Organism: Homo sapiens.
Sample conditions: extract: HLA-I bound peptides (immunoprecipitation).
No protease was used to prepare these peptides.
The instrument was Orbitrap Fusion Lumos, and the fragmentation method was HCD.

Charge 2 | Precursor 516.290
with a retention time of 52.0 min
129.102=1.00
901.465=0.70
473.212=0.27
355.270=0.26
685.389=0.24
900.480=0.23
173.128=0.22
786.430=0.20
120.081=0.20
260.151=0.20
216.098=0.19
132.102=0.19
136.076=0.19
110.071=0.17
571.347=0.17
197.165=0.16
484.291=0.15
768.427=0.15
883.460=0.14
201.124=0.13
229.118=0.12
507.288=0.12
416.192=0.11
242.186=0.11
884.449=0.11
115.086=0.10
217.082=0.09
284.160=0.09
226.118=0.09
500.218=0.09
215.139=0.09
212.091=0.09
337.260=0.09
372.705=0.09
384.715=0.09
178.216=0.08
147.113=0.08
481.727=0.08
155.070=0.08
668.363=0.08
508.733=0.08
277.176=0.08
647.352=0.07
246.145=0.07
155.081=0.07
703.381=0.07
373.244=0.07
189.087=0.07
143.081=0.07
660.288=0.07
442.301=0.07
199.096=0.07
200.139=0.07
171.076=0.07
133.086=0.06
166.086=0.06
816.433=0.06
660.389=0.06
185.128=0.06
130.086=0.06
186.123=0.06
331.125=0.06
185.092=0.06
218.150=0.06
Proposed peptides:
#1 KLLSENTNL [firm]
Modifications: none
Formula: C44H78N12O16
Calculated monoisotopic mass: 1030.5659 Da
Matched intensity: 28%
Bond coverage: 7 of 8
Protein: C-Maf-inducing protein (CMIP, Q8IY22)
Protein's organism: Homo sapiens
Order taken from the database: K1-L2
Peaks accounted for: y(1) (132.10); y(2)-NH3 (229.12); b(2) (242.19); y(2) (246.15); int SEN (331.13); b(3)-H2O (337.26); b(3) (355.27); b(7)-H2O++ (384.72); b(4) (442.30); parent-H2O++ (507.29); b(5) (571.35); y(6)-NH3 (660.29); b(6)-NH3 (668.36); b(6) (685.39); b(7)-H2O (768.43); b(7) (786.43); b(8)-NH3 (883.46); b(8) (900.48)